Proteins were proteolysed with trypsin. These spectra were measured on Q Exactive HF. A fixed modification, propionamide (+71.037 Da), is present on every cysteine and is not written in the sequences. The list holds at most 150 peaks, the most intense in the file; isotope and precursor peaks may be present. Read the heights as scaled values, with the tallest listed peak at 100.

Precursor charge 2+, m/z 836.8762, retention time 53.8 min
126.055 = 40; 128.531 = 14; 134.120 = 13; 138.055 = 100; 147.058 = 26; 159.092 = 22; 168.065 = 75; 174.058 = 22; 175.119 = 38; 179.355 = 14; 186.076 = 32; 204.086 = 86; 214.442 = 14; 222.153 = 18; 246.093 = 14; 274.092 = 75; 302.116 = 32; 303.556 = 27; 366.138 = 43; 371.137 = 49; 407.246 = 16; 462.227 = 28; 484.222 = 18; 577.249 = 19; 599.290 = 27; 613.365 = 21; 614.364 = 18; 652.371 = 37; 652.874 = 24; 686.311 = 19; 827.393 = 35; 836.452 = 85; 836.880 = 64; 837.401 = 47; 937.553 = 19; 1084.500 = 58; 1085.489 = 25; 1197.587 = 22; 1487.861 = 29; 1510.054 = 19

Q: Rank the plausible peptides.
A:
1. [Acetyl]-MQCLGAEHLDSAER (confident)

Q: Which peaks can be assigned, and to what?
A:
174.058 b1
175.119 y1
302.116 b2
462.227 y4
577.249 y5
599.290 y11++
686.311 y12++
827.393 y7
1084.500 y10
1197.587 y11

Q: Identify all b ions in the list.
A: b1 and b2.

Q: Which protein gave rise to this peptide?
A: Choline transporter-like protein 3 (SLC44A3, A5PK40), residues 1 to 14.

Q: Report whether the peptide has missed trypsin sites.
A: None were missed.

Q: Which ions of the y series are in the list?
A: y1, y4, y5, y7, y10, y11 and y12.